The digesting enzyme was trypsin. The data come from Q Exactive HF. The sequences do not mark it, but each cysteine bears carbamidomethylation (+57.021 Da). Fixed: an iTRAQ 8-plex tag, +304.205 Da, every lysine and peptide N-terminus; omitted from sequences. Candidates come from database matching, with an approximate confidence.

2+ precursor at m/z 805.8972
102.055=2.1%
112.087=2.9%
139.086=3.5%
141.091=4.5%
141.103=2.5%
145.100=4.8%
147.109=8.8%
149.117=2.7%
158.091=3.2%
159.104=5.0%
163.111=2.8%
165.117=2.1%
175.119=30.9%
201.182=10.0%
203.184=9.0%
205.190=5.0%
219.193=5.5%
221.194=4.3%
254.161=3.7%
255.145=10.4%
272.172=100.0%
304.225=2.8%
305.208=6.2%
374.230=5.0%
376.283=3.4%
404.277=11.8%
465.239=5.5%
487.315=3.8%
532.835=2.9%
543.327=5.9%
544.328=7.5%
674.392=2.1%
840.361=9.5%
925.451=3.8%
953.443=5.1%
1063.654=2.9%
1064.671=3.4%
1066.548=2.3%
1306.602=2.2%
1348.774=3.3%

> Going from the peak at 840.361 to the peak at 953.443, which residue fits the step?
The residue matching the gap of 113.082 is leucine or isoleucine (L/I), residue mass 113.084.

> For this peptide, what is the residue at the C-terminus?
Arginine, symbol R.

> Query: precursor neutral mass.
1609.780 Da, where the mass equals 2 times (m/z − 1.00728).

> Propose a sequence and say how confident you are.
{"CTCNLLGTDPR": 0.99}

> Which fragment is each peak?
ion	m/z
immonium R-NH3	112.087
y1-NH3	158.091
y1	175.119
y2-H2O	254.161
y2-NH3	255.145
y2	272.172
b1	465.239
b4	840.361
a5	925.451
b5	953.443
b6	1066.548